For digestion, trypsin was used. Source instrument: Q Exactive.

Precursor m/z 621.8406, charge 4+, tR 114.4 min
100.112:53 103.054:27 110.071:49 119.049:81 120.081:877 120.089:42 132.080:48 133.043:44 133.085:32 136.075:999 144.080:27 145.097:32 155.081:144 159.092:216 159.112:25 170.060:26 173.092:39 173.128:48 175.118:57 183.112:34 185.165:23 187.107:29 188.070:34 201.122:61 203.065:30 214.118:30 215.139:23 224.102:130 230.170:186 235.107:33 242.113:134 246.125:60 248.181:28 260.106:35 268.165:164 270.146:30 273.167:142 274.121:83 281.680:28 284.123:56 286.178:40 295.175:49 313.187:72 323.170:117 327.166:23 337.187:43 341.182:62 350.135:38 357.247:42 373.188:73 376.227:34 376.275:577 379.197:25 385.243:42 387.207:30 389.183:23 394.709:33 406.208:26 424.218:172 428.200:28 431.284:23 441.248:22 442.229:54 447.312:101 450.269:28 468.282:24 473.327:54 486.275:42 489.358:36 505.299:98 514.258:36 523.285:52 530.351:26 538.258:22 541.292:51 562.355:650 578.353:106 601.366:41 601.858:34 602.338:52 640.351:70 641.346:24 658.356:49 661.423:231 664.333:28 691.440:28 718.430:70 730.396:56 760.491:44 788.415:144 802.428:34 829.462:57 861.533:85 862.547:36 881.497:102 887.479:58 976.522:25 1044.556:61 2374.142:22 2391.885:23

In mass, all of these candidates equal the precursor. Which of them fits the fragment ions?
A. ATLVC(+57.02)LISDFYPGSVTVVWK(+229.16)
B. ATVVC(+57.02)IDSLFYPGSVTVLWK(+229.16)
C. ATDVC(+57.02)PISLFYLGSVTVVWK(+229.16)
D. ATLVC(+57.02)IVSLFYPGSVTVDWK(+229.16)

Chosen: A (ATLVC(+57.02)LISDFYPGSVTVVWK(+229.16)). b and y ions matched in the spectrum: 11 for A, 4 for B, 7 for C and 7 for D.

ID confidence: confident, 99%
Peak identities:
| m/z | ion |
|---|---|
| 376.275 | y1 |
| 562.355 | y2 |
| 281.680 | y2 2+ |
| 661.423 | y3 |
| 760.491 | y4 |
| 861.533 | y5 |
| 601.366 | y9 2+ |
| 173.092 | b2 |
| 286.178 | b3 |
| 385.243 | b4 |
| 658.356 | b6 |
| 273.167 | y2-NH3 2+ |
| 155.081 | b2-H2O |
| 268.165 | b3-H2O |
| 640.351 | b6-H2O |
| 145.097 | a2 |
| 357.247 | a4 |
| 159.112 | SV-CO internal |
| 173.128 | IS-CO internal |
| 183.112 | IS-H2O internal |
| 187.107 | SV internal |
| 201.122 | IS internal |
| 203.065 | SD internal |
| 215.139 | TL internal |
| 224.102 | PGS-H2O internal |
| 242.113 | PGS internal |
| 246.125 | C(+57.02)L-CO internal |
| 260.106 | VC(+57.02) internal |
| 274.121 | C(+57.02)L internal |
| 341.182 | PGSV internal |
| 350.135 | SDF internal |
| 373.188 | LVC(+57.02) internal |
| 387.207 | C(+57.02)LI internal |
| 442.229 | PGSVT internal |
| 486.275 | LVC(+57.02)L internal |
| 120.081 | imm. F |
| 133.043 | imm. C(cam) |
| 136.075 | imm. Y |
| 159.092 | imm. W |
| 230.170 | tag ion |